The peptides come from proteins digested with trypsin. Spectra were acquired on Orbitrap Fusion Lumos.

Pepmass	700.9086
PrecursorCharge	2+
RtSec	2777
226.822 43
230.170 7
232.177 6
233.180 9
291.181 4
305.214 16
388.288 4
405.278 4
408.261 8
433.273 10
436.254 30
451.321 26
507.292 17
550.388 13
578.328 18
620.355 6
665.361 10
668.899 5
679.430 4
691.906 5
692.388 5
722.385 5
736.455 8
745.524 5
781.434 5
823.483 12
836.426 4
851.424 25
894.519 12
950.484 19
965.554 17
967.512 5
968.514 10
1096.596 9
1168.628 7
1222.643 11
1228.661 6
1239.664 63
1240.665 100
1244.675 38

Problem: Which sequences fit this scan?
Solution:
#1 [TMTpro]-MAASGEVK[TMTpro], 0.99

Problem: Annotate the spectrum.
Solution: cleaved tag (305.21), a1 (408.26), b1 (436.25), y1 (451.32), b2 (507.29), y2 (550.39), b3 (578.33), b4 (665.36), y3 (679.43), prec-H2O^2 (691.91), prec-NH3^2 (692.39), b5 (722.39), y4 (736.46), y5 (823.48), b6 (851.42), y6 (894.52), b7 (950.48), y7 (965.55)

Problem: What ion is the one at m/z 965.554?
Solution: m/z 965.554: y7, the last 7 residues (AASGEVK), charge 1+.

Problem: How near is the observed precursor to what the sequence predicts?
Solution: The calculated m/z is 700.9068, so the error is +2.6 ppm.

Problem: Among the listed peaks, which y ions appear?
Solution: y1, y2, y3, y4, y5, y6 and y7.

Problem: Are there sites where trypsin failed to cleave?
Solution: No, none.